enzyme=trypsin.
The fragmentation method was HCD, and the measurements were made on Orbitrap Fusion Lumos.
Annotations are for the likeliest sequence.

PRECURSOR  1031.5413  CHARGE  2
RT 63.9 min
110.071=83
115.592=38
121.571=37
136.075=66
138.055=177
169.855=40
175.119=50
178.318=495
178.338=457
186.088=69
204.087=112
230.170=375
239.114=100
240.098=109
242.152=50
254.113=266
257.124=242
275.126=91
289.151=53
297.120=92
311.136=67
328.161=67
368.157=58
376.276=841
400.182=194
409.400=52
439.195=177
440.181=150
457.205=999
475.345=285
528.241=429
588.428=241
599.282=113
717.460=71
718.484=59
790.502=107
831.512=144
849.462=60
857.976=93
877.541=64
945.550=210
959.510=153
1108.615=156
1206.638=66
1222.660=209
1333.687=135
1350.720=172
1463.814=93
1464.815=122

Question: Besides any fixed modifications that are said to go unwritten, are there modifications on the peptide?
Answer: Affirmative: acetylation on the N-terminus and a TMT 6/10/11-plex tag on K16.

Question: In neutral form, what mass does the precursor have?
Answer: M = (m/z − 1.00728) × 2 = 2061.068 Da.

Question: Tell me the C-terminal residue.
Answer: Lysine, i.e. K.

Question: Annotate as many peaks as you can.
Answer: 457.205 is b4, 376.276 is y1, 528.241 is b5, 230.170 is whole tag, 475.345 is y2, 254.113 is b2-H2O, 257.124 is int. QQ, 588.428 is y3, 945.550 is y6, 1222.660 is y8, 400.182 is b3, 439.195 is b4-H2O, 1350.720 is y9, 1108.615 is y7, 440.181 is b4-NH3, 831.512 is y5, 1333.687 is y9-NH3, 1464.815 is y10 iso1, 599.282 is b6, 1463.814 is y10, 717.460 is y4, 186.088 is int. QG, 328.161 is int. QGAA, 136.075 is immonium Y, 242.152 is int. LQ

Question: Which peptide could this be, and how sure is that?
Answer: (ac)-TQQGAALQNYNNELVK(tmt) (99%)

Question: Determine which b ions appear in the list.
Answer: b3, b4, b5 and b6.

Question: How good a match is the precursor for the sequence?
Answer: That is an error of -0.6 ppm, since the calculated m/z is 1031.5420.

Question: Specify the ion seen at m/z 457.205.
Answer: m/z 457.205 is labelled b4, which refers to the first 4 residues (TQQG), charge 1+.

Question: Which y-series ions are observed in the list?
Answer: y1, y2, y3, y4, y5, y6, y7, y8, y9 and y10.